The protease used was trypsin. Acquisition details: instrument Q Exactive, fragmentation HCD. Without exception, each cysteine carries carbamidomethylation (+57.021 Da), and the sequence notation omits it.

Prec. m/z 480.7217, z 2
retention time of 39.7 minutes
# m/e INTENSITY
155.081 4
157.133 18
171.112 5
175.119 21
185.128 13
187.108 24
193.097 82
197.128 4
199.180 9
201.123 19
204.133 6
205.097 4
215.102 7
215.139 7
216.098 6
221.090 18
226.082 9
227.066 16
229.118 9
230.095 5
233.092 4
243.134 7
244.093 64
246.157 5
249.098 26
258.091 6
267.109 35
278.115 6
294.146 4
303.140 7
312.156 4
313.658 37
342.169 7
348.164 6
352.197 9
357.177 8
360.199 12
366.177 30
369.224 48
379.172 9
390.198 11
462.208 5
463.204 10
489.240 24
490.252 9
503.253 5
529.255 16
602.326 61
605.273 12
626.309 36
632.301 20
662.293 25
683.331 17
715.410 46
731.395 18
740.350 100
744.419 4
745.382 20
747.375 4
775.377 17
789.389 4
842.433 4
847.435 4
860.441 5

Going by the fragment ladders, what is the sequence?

The precursor ion (m/z 480.7217, charge 2+) has a neutral mass of 959.429 Da.

y series | from C-terminus | start H2O + H+ (19.018):
y1 175.119: +156.101 = R
y3 369.224: +194.105 = a mass that would fit P + P
y4 529.255: +160.031 = C(+57.02)
y5 626.309: +97.054 = P
y6 683.331: +57.022 = G
y7 740.350: +57.019 = G
Remaining mass between the last y ion and MH+: 220.09 = a gap (could be G + Y, in either order)

For the b series, read from the N-terminus and start from a proton (1.007):
b2 221.090: +220.083 = a gap (could be G + Y, in either order)
b3 278.115: +57.025 = G

Together the steps give [220.083 Da]GGPC[194.105 Da]R, with each open stretch written as its mass.

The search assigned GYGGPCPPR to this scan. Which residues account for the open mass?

220.083 Da is GY, whose residues add up to 220.085.
194.105 Da is PP, whose residues add up to 194.106.
Peptide mass: 959.428 Da (calculated).

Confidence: almost certain, 99%
Fragment ions: 175.119 y1+, 193.097 a2+, 221.090 b2+, 278.115 b3+, 313.658 y5++, 342.169 y6++, 352.197 y3-NH3+, 369.224 y3+, 529.255 y4+, 626.309 y5+, 683.331 y6+, 740.350 y7+